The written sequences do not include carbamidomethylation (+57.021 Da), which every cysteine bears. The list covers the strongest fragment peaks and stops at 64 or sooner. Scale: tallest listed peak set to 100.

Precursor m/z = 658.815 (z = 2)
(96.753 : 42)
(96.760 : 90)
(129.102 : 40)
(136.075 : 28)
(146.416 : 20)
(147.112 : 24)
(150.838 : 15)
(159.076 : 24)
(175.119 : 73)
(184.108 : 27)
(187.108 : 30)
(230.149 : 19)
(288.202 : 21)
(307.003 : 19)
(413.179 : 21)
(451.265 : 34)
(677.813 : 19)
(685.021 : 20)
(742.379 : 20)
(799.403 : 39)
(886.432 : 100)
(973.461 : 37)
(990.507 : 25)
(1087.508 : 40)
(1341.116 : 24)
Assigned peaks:
y1 +R: 175.119
y2 +L: 288.202
y3 +Y: 451.265
y5 +YQ: 742.379
y6 +G: 799.403
y7 +S: 886.432
y8 +S: 973.461
y10 +GG: 1087.508
b6-18: 413.179
int GT: 159.076
imm(Y): 136.075
Plausible peptides:
1. AGTGGSSGYQYLR (99%)
Mods: none; Molecular formula: C56H85N17O20; Monoisotopic mass: 1315.6157 Da; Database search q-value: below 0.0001; Order not fixed by the main ion series: A1-T3, Y9-Q10

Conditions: Origin (species): Trichoplax sp. H2. The sample: material: whole animals. The proteins had been digested by trypsin. Note that the data were acquired on Q Exactive with HCD fragmentation.